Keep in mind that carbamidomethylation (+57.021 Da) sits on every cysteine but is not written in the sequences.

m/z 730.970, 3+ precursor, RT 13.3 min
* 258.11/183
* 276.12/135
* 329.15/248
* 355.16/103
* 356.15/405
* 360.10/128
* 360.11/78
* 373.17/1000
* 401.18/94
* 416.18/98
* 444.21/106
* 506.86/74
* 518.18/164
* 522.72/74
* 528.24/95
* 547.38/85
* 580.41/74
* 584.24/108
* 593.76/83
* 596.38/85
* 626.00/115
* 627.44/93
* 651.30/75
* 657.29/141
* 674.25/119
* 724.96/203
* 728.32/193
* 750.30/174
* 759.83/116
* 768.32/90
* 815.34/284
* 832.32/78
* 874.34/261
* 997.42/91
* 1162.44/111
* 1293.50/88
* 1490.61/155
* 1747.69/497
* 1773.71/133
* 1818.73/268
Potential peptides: {"DAAAAQEASGKDDASEDDAPQE": "90%"}
Mods: none
Molecular formula: C85H131N25O43
Monoisotopic mass: 2189.8833 Da
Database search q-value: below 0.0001
Taxon: Brucella abortus
Fragment annotation: 258.11: b3; 276.12: y2; 329.15: b4; 355.16: y3-H2O; 356.15: y3-NH3; 360.10: int EDD; 373.17: y3; 416.18: int QEAS; 444.21: y4; 528.24: b6; 657.29: b7; 674.25: y6; 724.96: precursor-H2O^3+; 728.32: b8; 750.30: b16-H2O^2+; 815.34: b9; 832.32: y16^2+; 874.34: b18^2+; 1747.69: b18; 1773.71: y17-H2O; 1818.73: b19

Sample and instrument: The sample was obtained from Brucella abortus. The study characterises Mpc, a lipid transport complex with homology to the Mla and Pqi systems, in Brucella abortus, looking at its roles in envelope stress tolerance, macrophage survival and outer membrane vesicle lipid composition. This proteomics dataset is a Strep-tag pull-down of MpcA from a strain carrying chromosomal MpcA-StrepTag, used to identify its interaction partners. Enzyme: trypsin. The instrument was timsTOF Pro.